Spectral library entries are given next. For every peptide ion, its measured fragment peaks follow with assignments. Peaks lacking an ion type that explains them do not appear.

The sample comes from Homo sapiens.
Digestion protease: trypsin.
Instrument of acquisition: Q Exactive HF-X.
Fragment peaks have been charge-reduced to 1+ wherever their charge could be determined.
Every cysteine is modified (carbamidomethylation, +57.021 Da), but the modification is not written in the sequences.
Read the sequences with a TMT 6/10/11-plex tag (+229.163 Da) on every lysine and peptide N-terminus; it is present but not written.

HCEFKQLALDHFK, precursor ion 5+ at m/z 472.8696
(101.071, 9) imm(Q)
(110.072, 71) imm(H)
(120.081, 35) imm(F)
(133.043, 13) imm(C(cam))
(184.119, 8) b1++
(230.171, 100) whole tag
(339.235, 6) a1+
(367.230, 28) b1+
(376.277, 80) y1+
(499.267, 16) a2+
(523.346, 40) y2+
(527.262, 13) b2+
(628.309, 13) a3+
(656.304, 27) b3+
(660.405, 22) y3+
(775.432, 13) y4+
(959.554, 7) y6+
(1160.632, 26) b5+
(1288.690, 16) b6+
Match confidence: secure

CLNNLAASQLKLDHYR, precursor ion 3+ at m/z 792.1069
(110.071, 15) imm(H)
(136.076, 6) imm(Y)
(158.093, 5) y1-NH3+
(175.119, 47) y1+
(230.171, 79) whole tag
(301.130, 7) int. HY
(338.183, 9) y2+
(362.207, 15) a1+
(390.202, 29) b1+
(458.216, 9) y3-NH3+
(475.242, 98) y3+
(503.286, 11) b2+
(590.270, 6) y4+
(617.329, 18) b3+
(731.373, 51) b4+
(816.462, 7) a5+
(844.456, 23) b5+
(915.495, 11) b6+
(986.532, 8) b7+
(1060.612, 7) y6+
(1173.700, 5) y7+
(1388.788, 10) y9+
(1459.824, 12) y10+
(1530.863, 13) y11+
(1643.960, 7) y12+
(1671.964, 10) b11+
(1883.056, 6) b13-NH3+
(1900.078, 39) b13+
(2374.313, 100) parent+
Match confidence: secure